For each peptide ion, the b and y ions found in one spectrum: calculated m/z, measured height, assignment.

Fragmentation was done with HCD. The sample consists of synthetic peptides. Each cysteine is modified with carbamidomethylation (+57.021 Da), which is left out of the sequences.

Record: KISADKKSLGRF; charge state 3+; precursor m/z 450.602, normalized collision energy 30
{166.0863, 4} = y1+;
{242.1863, 6} = b2+;
{354.2136, 13} = y6++;
{379.2088, 9} = y3+;
{386.2398, 10} = b7++;
{418.2610, 64} = y7++;
{475.7745, 7} = y8++;
{492.2929, 14} = y4+;
{511.2931, 5} = y9++;
{515.2824, 26} = b5+;
{554.8091, 100} = y10++;
{579.3250, 83} = y5+;
{611.3511, 72} = y11++;
{643.3774, 10} = b6+;
{707.4199, 29} = y6+

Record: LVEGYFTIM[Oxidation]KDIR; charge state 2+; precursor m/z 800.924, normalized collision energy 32
{175.1190, 7} = y1+;
{213.1598, 33} = b2+;
{288.2030, 100} = y2+;
{342.2024, 3} = b3+;
{399.2238, 9} = b4+;
{403.2299, 7} = y3+;
{446.7497, 1} = y7++;
{520.2839, 5} = y8++;
{531.3250, 7} = y4+;
{562.2871, 4} = b5+;
{601.8156, 2} = y9++;
{630.3263, 13} = y10++;
{678.3604, 11} = y5+;
{694.8476, 30} = y11++;
{744.3818, 11} = y12++;
{791.4444, 11} = y6+;
{892.4921, 30} = y7+;
{1039.5604, 38} = y8+;
{1202.6238, 8} = y9+;
{1259.6453, 19} = y10+;
{1313.6447, 10} = b11+;
{1388.6879, 19} = y11+

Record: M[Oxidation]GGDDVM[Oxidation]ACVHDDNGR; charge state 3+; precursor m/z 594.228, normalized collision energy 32
{175.1190, 8} = y1+;
{205.0641, 36} = b2+;
{232.1404, 5} = y2+;
{262.0856, 8} = b3+;
{346.1833, 37} = y3+;
{357.1517, 43} = y6++;
{377.1125, 7} = b4+;
{406.6859, 10} = y7++;
{461.2103, 30} = y4+;
{486.7012, 30} = y8++;
{492.1395, 7} = b5+;
{522.2198, 53} = y9++;
{576.2372, 58} = y5+;
{591.2079, 8} = b6+;
{595.7375, 89} = y10++;
{645.2717, 42} = y11++;
{702.7852, 28} = y12++;
{713.2961, 100} = y6+;
{738.2433, 3} = b7+;
{760.2986, 17} = y13++;
{788.8094, 27} = y14++;
{812.3646, 35} = y7+;
{817.3201, 36} = y15++;
{972.3952, 32} = y8+;
{1043.4324, 30} = y9+;
{1190.4678, 8} = y10+

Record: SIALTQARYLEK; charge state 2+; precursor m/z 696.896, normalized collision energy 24
{147.1128, 35} = y1+;
{201.1234, 32} = b2+;
{272.1605, 58} = b3+;
{276.1554, 34} = y2+;
{385.2445, 16} = b4+;
{389.2395, 4} = y3+;
{486.2922, 8} = b5+;
{502.7798, 4} = b9++;
{504.7773, 10} = y8++;
{552.3028, 11} = y4+;
{561.3193, 28} = y9++;
{596.8379, 100} = y10++;
{614.3508, 2} = b6+;
{623.8431, 3} = b11++;
{653.3799, 3} = y11++;
{708.4039, 12} = y5+;
{779.4410, 24} = y6+;
{841.4890, 11} = b8+;
{907.4996, 30} = y7+;
{1004.5524, 12} = b9+;
{1008.5472, 64} = y8+;
{1117.6365, 45} = b10+;
{1121.6313, 20} = y9+;
{1192.6685, 35} = y10+;
{1246.6790, 55} = b11+

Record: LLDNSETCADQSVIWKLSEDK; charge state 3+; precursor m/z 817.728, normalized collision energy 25
{147.1128, 5} = y1+;
{227.1754, 30} = b2+;
{262.1397, 8} = y2+;
{342.2024, 12} = b3+;
{391.1823, 1} = y3+;
{456.2453, 4} = b4+;
{478.2144, 8} = y4+;
{509.7820, 4} = y8++;
{543.2773, 4} = b5+;
{559.3162, 1} = y9++;
{591.2985, 6} = y5+;
{602.8323, 1} = y10++;
{666.8615, 4} = y11++;
{672.3199, 3} = b6+;
{719.3934, 6} = y6+;
{724.3750, 4} = y12++;
{759.8936, 6} = y13++;
{839.9089, 16} = y14++;
{890.4327, 39} = y15++;
{905.4727, 12} = y7+;
{954.9540, 26} = y16++;
{998.4700, 30} = y17++;
{1018.5568, 12} = y8+;
{1055.4915, 27} = y18++;
{1113.0050, 100} = y19++;
{1117.6252, 3} = y9+;
{1119.4623, 1} = b10+;
{1169.5470, 13} = y20++;
{1204.6572, 6} = y10+;
{1332.7158, 4} = y11+;
{1447.7427, 3} = y12+;
{1518.7799, 3} = y13+

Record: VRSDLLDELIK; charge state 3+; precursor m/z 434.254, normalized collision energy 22
{147.1128, 6} = y1+;
{229.6215, 4} = b4++;
{260.1969, 5} = y2+;
{286.1635, 4} = b5++;
{309.1789, 4} = y5++;
{342.7056, 3} = b6++;
{343.2088, 1} = b3+;
{365.7209, 11} = y6++;
{373.2809, 6} = y3+;
{400.2191, 2} = b7++;
{458.2358, 30} = b4+;
{464.7404, 1} = b8++;
{502.3235, 11} = y4+;
{571.3198, 100} = b5+;
{617.3505, 83} = y5+;
{684.4039, 6} = b6+;
{730.4345, 16} = y6+;
{799.4308, 2} = b7+;
{928.4734, 2} = b8+;
{1041.5575, 2} = b9+

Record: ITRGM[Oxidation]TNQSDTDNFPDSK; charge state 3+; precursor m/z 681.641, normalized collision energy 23
{147.1128, 4} = y1+;
{215.1390, 4} = b2+;
{234.1448, 24} = y2+;
{349.1718, 8} = y3+;
{371.2401, 4} = b3+;
{395.6974, 22} = b7++;
{446.2245, 100} = y4+;
{459.7267, 80} = b8++;
{462.2089, 10} = y8++;
{503.2427, 43} = b9++;
{519.7224, 4} = y9++;
{560.7562, 53} = b10++;
{563.2384, 10} = y10++;
{575.2970, 10} = b5+;
{593.2930, 20} = y5+;
{611.2800, 27} = b11++;
{627.2676, 16} = y11++;
{668.7935, 18} = b12++;
{684.2891, 4} = y12++;
{707.3359, 22} = y6+;
{725.8150, 18} = b13++;
{790.3876, 35} = b7+;
{799.3492, 63} = b14++;
{822.3629, 33} = y7+;
{847.8755, 4} = b15++;
{905.3890, 14} = b16++;
{914.8920, 4} = y16++;
{918.4462, 14} = b8+;
{923.4105, 43} = y8+;
{965.4158, 4} = y17++;
{1005.4782, 4} = b9+;
{1038.4375, 57} = y9+;
{1120.5051, 6} = b10+;
{1125.4695, 65} = y10+;
{1253.5281, 8} = y11+

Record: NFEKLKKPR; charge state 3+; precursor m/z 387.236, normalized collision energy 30
{136.5895, 1} = y2++;
{175.1190, 14} = y1+;
{200.6370, 3} = y3++;
{262.1186, 4} = b2+;
{264.6844, 4} = y4++;
{272.1717, 56} = y2+;
{321.2265, 7} = y5++;
{385.2740, 32} = y6++;
{391.1612, 2} = b3+;
{400.2667, 39} = y3+;
{449.7953, 58} = y7++;
{523.3295, 100} = y8++;
{641.4457, 26} = y5+;
{769.5406, 6} = y6+

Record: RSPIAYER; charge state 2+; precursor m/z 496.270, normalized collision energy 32
{175.1190, 38} = y1+;
{244.1404, 27} = b2+;
{374.7030, 19} = y6++;
{454.2773, 4} = b4+;
{467.2249, 5} = y3+;
{525.3143, 12} = b5+;
{538.2620, 18} = y4+;
{651.3461, 7} = y5+;
{688.3777, 13} = b6+;
{748.3988, 100} = y6+;
{817.4203, 21} = b7+;
{835.4308, 9} = y7+

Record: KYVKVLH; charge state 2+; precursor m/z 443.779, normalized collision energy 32
{156.0768, 100} = y1+;
{269.1608, 39} = y2+;
{292.1656, 4} = b2+;
{368.2292, 16} = y3+;
{379.7316, 5} = y6++;
{391.2340, 12} = b3+;
{496.3242, 28} = y4+;
{595.3926, 34} = y5+;
{731.4814, 8} = b6+;
{758.4559, 39} = y6+

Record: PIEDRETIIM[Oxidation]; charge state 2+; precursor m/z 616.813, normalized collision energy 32
{166.0532, 90} = y1+;
{211.1441, 16} = b2+;
{279.1373, 53} = y2+;
{340.1867, 4} = b3+;
{392.2214, 3} = y3+;
{421.2061, 27} = b7++;
{455.2137, 2} = b4+;
{477.7482, 16} = b8++;
{534.2902, 4} = b9++;
{611.3148, 3} = b5+;
{740.3574, 5} = b6+;
{778.4128, 4} = y6+;
{841.4050, 39} = b7+;
{893.4397, 12} = y7+;
{954.4891, 100} = b8+;
{1022.4823, 62} = y8+;
{1067.5731, 52} = b9+;
{1135.5664, 20} = y9+